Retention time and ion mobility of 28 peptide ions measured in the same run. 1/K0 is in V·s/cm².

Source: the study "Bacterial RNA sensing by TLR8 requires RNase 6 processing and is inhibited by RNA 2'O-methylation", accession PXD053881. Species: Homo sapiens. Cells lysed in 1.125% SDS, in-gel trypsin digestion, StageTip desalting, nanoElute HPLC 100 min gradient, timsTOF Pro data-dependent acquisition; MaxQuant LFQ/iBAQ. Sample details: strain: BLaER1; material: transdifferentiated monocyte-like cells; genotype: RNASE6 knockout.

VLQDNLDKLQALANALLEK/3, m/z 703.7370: 90.4 min, 1/K0 0.964
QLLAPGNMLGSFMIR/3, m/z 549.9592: 87.4 min, 1/K0 0.894
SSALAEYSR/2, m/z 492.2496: 15.9 min, 1/K0 0.835
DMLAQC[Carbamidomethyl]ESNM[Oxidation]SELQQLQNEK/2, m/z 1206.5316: 64.6 min, 1/K0 1.258
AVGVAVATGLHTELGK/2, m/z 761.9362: 47.5 min, 1/K0 1.086
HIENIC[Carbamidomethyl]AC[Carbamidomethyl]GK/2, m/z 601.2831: 8.9 min, 1/K0 0.913
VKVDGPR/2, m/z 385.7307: 4.7 min, 1/K0 0.751
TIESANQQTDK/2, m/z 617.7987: 6.3 min, 1/K0 0.886
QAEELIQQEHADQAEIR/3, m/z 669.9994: 35.1 min, 1/K0 0.911
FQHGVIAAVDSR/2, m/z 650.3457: 25.0 min, 1/K0 0.958
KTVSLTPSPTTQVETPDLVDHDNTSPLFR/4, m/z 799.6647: 69.3 min, 1/K0 0.999
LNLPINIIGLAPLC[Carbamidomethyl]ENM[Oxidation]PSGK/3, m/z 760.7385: 89.7 min, 1/K0 0.914
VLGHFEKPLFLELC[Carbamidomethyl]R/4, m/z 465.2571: 69.2 min, 1/K0 0.820
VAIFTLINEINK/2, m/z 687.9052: 85.6 min, 1/K0 0.954
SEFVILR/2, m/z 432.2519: 50.0 min, 1/K0 0.765
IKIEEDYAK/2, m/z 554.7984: 18.9 min, 1/K0 0.891
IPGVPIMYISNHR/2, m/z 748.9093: 63.0 min, 1/K0 1.048
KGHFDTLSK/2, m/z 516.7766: 6.4 min, 1/K0 0.855
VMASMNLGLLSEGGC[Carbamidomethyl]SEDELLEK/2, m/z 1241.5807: 83.0 min, 1/K0 1.303
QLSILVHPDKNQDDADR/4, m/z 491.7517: 29.7 min, 1/K0 0.831
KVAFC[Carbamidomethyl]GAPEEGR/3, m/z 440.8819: 15.4 min, 1/K0 0.734
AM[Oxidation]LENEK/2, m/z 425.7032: 2.9 min, 1/K0 0.769
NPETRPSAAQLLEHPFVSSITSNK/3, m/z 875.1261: 65.5 min, 1/K0 0.958
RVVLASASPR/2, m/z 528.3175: 10.2 min, 1/K0 0.895
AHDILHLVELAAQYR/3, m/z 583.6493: 79.1 min, 1/K0 0.850
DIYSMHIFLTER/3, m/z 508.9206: 73.6 min, 1/K0 0.779
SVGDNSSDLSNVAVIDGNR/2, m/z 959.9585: 52.0 min, 1/K0 1.118
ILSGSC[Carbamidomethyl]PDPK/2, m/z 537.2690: 13.2 min, 1/K0 0.859